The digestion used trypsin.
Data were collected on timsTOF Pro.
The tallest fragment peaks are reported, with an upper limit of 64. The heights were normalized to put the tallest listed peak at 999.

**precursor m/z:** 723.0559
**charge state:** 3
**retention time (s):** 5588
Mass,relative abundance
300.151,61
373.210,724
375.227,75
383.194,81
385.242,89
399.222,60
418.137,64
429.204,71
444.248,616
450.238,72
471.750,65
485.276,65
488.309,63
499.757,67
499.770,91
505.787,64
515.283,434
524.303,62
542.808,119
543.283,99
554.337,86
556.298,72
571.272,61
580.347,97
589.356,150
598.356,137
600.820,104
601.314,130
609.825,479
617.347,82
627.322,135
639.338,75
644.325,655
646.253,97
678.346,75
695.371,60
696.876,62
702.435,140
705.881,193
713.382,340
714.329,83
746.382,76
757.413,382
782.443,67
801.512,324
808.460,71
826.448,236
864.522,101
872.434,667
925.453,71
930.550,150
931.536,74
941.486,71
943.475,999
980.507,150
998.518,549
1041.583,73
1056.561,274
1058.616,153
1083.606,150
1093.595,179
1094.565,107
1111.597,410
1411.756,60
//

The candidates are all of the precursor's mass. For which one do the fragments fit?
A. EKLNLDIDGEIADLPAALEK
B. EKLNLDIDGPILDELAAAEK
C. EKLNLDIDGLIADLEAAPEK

EKLNLDIDGLIADLEAAPEK, labeled C.

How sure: 99%
Labelled peaks: y3 at 373.210 | internal IDGL at 399.222 | y4 at 444.248 | b4 at 485.276 | b9++ at 499.757 | y5 at 515.283 | b10++ at 556.298 | b5-H2O at 580.347 | b5 at 598.356 | y6 at 644.325 | b6-H2O at 695.371 | b13-H2O++ at 696.876 | b13++ at 705.881 | b6 at 713.382 | y7 at 757.413 | b7-H2O at 808.460 | y8 at 872.434 | y9-H2O at 925.453 | b8 at 941.486 | y9 at 943.475 | b9-H2O at 980.507 | b9 at 998.518 | y10 at 1056.561 | a10 at 1083.606 | b10-H2O at 1093.595 | b10-NH3 at 1094.565 | b10 at 1111.597
Another precursor seems to contribute: DIC[+57.0215]QEVLTLLDK/2 at m/z 723.88, with y3 at 375.227 | y4 at 488.309 | y5 at 589.356 | b5 at 646.253 | y7 at 801.512 | y8 at 930.550 | y9 at 1058.616